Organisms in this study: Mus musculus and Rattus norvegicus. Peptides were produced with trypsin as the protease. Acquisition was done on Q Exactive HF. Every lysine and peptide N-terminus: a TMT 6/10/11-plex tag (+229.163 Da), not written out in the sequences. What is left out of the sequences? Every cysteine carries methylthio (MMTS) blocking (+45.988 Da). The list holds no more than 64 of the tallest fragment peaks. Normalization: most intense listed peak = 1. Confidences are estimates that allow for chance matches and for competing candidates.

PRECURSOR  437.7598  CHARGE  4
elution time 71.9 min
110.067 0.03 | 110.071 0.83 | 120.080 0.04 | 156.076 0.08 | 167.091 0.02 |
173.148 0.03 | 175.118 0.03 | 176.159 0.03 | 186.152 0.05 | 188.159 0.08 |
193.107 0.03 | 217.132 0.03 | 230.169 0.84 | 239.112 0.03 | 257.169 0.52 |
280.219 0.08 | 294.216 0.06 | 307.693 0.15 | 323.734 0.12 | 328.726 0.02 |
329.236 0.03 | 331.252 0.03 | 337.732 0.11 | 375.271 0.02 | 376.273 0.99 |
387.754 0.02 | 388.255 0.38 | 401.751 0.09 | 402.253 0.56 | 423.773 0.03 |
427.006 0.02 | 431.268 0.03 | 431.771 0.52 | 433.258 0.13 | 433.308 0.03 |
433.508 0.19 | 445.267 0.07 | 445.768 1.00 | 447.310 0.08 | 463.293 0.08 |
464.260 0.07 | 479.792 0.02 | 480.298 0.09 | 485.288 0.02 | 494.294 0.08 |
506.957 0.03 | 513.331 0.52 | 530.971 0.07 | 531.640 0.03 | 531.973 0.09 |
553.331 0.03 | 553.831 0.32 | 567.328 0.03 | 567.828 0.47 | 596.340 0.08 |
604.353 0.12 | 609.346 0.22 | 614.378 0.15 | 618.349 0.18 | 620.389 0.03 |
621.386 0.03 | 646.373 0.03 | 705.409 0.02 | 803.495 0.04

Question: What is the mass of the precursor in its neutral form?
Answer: 1747.010 Da, which is the difference m/z − 1.00728 multiplied by 4.

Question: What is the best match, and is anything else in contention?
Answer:
1. KSESPFTHK (99%)

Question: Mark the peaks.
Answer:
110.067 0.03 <?> | 110.071 0.83 <imm(H)> | 120.080 0.04 <imm(F)> | 156.076 0.08 <?> | 167.091 0.02 <?> |
173.148 0.03 <?> | 175.118 0.03 <?> | 176.159 0.03 <?> | 186.152 0.05 <?> | 188.159 0.08 <?> |
193.107 0.03 <?> | 217.132 0.03 <?> | 230.169 0.84 <whole tag> | 239.112 0.03 <int TH> | 257.169 0.52 <y2 2+> |
280.219 0.08 <?> | 294.216 0.06 <b1 2+> | 307.693 0.15 <y3 2+> | 323.734 0.12 <?> | 328.726 0.02 <b2-H2O 2+> |
329.236 0.03 <?> | 331.252 0.03 <?> | 337.732 0.11 <b2 2+> | 375.271 0.02 <?> | 376.273 0.99 <y1> |
387.754 0.02 <?> | 388.255 0.38 <?> | 401.751 0.09 <?> | 402.253 0.56 <b3 2+> | 423.773 0.03 <?> |
427.006 0.02 <?> | 431.268 0.03 <?> | 431.771 0.52 <?> | 433.258 0.13 <precursor-H2O 4+> | 433.308 0.03 <?> |
433.508 0.19 <precursor-NH3 4+> | 445.267 0.07 <?> | 445.768 1.00 <b4 2+> | 447.310 0.08 <?> | 463.293 0.08 <?> |
464.260 0.07 <y6-H2O 2+> | 479.792 0.02 <?> | 480.298 0.09 <?> | 485.288 0.02 <b5-H2O 2+> | 494.294 0.08 <b5 2+> |
506.957 0.03 <?> | 513.331 0.52 <y2> | 530.971 0.07 <?> | 531.640 0.03 <?> | 531.973 0.09 <?> |
553.331 0.03 <?> | 553.831 0.32 <?> | 567.328 0.03 <?> | 567.828 0.47 <b6 2+> | 596.340 0.08 <?> |
604.353 0.12 <?> | 609.346 0.22 <b7-H2O 2+> | 614.378 0.15 <y3> | 618.349 0.18 <b7 2+> | 620.389 0.03 <?> |
621.386 0.03 <?> | 646.373 0.03 <?> | 705.409 0.02 <?> | 803.495 0.04 <b3>